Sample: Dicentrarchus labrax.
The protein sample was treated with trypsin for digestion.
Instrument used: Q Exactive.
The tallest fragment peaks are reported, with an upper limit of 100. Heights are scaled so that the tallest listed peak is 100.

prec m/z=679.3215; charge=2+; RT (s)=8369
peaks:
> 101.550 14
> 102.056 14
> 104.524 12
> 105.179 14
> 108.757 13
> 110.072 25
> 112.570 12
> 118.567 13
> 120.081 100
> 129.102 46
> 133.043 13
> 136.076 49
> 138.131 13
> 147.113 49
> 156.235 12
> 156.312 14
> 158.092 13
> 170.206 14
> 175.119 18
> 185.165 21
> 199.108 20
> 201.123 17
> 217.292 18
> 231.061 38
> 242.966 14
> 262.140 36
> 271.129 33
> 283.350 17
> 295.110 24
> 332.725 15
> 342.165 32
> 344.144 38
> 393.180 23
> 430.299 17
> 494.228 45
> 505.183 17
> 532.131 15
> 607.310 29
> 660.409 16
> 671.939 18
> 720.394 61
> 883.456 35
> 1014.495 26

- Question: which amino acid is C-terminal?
  K = lysine.

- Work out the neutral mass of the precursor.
  The calculation (m/z − 1.00728) × 2 returns 1356.628 Da.

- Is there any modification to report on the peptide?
  No modifications to list.

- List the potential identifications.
  - DDIMYLLTMDK | 99%

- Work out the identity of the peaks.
  129.102 y1-H2O; 136.076 imm. Y; 147.113 y1; 231.061 b2; 262.140 y2; 344.144 b3; 393.180 y3; 494.228 y4; 607.310 y5; 720.394 y6; 883.456 y7; 1014.495 y8

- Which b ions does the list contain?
  b2 and b3.